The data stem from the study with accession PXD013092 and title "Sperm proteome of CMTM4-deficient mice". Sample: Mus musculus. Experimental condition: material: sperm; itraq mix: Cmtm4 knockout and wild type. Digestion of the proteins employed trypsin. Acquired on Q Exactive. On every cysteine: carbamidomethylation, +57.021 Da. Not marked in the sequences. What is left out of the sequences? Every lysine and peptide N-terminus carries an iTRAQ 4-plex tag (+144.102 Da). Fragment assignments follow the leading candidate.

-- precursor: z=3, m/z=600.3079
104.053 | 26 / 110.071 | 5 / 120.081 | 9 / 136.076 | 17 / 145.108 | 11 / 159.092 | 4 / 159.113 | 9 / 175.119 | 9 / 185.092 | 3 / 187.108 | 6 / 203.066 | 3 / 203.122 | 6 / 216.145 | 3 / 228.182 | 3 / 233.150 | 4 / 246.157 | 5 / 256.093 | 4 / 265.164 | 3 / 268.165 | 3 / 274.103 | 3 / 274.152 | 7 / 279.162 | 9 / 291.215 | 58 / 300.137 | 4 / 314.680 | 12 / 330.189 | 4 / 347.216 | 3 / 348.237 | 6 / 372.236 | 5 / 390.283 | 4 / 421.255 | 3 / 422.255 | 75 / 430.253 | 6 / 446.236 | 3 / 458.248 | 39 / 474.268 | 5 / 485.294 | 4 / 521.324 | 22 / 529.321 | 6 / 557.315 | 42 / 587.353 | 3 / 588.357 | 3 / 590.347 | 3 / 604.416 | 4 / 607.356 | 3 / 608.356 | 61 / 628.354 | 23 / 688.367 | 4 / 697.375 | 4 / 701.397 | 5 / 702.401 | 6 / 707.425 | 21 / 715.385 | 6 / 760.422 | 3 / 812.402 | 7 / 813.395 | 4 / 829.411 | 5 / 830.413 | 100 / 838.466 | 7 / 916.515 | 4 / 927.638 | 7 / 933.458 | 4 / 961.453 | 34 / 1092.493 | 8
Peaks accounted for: 291.215 is y1, 422.255 is y2, 521.324 is y3, 608.356 is y4, 707.425 is y5, 838.466 is y6, 216.145 is b1, 330.189 is b2, 458.248 is b3, 557.315 is b4, 628.354 is b5, 715.385 is b6, 830.413 is b7, 961.453 is b8, 1092.493 is b9, 590.347 is y4-H2O, 697.375 is b6-H2O, 812.402 is b7-H2O, 430.253 is a3, 529.321 is a4, 933.458 is a8, 159.113 is internal-VS-CO, 187.108 is internal-VS, 203.066 is internal-SD, 256.093 is internal-ASD-H2O, 274.103 is internal-ASD, 104.053 is imm(M), 145.108 is whole tag
ID: ANQVASDMMVSVMK 99%
Modifications: only the fixed ones
Chemical formula: C69[13C]6H131N19[15N]2O23S3
Precursor mass error: -0.7 ppm
Intensity explained: 76%
Backbone bonds with an ion: 13 of 13
Neutral mass: 1797.902 Da
Order taken from the database: none